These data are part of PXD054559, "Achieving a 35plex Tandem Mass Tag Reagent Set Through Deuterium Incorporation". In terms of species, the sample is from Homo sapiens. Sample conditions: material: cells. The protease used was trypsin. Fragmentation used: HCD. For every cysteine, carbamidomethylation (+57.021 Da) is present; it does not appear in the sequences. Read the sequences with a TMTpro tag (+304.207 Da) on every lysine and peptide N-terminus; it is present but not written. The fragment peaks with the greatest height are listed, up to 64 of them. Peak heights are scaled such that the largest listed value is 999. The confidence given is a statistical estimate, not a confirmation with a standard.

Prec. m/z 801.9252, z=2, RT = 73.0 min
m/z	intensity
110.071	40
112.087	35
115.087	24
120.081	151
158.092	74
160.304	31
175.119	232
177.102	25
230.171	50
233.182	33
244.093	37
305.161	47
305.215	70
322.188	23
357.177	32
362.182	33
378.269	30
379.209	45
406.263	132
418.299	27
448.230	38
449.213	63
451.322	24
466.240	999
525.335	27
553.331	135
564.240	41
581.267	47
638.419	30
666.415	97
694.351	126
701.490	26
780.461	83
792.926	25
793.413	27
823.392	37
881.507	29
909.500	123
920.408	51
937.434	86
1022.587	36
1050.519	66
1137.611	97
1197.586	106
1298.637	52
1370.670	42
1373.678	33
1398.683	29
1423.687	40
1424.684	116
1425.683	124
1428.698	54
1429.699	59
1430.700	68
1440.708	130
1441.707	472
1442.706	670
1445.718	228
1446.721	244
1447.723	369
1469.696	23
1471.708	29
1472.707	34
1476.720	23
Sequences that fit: {"TFINELDSGFR": "99%"}
Error: -1.0 ppm
Matched intensity: 52%
Bond coverage: 10 of 10
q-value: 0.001
Organism: Homo sapiens
Measured neutral mass: 1601.836 Da
Cleavage: one end was not made by the enzyme
Peak labels: 175.12 [y1] | 322.19 [y2] | 379.21 [y3] | 466.24 [y4] | 581.27 [y5] | 694.35 [y6] | 823.39 [y7] | 937.43 [y8] | 1050.52 [y9] | 1197.59 [y10] | 406.26 [b1] | 553.33 [b2] | 666.42 [b3] | 780.46 [b4] | 909.50 [b5] | 1022.59 [b6] | 1137.61 [b7] | 158.09 [y1-NH3] | 305.16 [y2-NH3] | 362.18 [y3-NH3] | 448.23 [y4-H2O] | 449.21 [y4-NH3] | 564.24 [y5-NH3] | 920.41 [y8-NH3] | 378.27 [a1] | 525.34 [a2] | 638.42 [a3] | 881.51 [a5] | 792.93 [parent-H2O²⁺] | 793.41 [parent-NH3²⁺] | 244.09 [internal-NE] | 357.18 [internal-INE] | 112.09 [imm. R-NH3] | 120.08 [imm. F] | 305.22 [tag ion]